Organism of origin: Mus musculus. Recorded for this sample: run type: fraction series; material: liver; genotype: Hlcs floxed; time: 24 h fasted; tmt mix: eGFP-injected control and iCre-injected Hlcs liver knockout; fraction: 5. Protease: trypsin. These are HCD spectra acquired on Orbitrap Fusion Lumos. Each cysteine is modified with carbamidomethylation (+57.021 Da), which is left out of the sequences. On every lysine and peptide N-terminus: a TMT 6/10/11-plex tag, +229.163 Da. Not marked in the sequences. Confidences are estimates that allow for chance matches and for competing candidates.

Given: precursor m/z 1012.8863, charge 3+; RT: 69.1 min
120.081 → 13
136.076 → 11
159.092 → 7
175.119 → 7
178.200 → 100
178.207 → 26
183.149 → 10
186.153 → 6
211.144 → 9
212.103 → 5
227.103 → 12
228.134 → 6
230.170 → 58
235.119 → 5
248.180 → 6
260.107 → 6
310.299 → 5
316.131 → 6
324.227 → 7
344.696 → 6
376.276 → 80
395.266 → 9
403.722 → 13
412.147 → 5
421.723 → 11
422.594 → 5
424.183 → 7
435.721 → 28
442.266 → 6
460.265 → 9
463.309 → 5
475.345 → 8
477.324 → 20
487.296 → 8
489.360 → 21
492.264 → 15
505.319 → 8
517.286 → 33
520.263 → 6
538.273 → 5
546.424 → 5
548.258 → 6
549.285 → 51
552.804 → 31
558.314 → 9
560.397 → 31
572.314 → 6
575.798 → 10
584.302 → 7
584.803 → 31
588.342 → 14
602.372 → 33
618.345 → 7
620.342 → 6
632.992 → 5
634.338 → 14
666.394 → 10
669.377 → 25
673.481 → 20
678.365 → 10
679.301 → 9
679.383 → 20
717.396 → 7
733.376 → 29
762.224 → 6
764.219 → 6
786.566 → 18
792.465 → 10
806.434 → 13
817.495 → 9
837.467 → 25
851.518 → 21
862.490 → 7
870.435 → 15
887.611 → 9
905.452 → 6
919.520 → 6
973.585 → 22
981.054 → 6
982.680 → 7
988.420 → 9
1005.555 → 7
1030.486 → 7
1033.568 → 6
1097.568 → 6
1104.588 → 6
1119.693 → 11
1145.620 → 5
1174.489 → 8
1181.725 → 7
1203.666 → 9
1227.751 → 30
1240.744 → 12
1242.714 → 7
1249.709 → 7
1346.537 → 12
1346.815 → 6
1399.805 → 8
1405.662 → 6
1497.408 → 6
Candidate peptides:
1. M(ox)AAVDHINAVLQEGDPENTLLALK	99%
Precursor error: +0.1 ppm; Share of listed intensity explained: 40%; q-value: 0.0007; Neutral mass: 3035.637 Da; Residues the ladder does not order: M1-V4, L11-E13, G14-D15, P16-N18
Fragment annotation: whole tag = 230.170; y1 = 376.276; b6(2+) = 435.721; internal NTLL = 442.266; y2 = 489.360; b7(2+) = 492.264; b8(2+) = 549.285; y3 = 560.397; b9-H2O(2+) = 575.798; b9(2+) = 584.803; b4 = 618.345; b10(2+) = 634.338; b5-CH4SO = 669.377; y4 = 673.481; b5 = 733.376; y5 = 786.566; b6-CH4SO = 806.434; b6 = 870.435; y6 = 887.611; b15(2+) = 905.452; b7-CH4SO = 919.520; b8-CH4SO = 1033.568; b8 = 1097.568; b10-CH4SO = 1203.666; y9 = 1227.751; y11 = 1399.805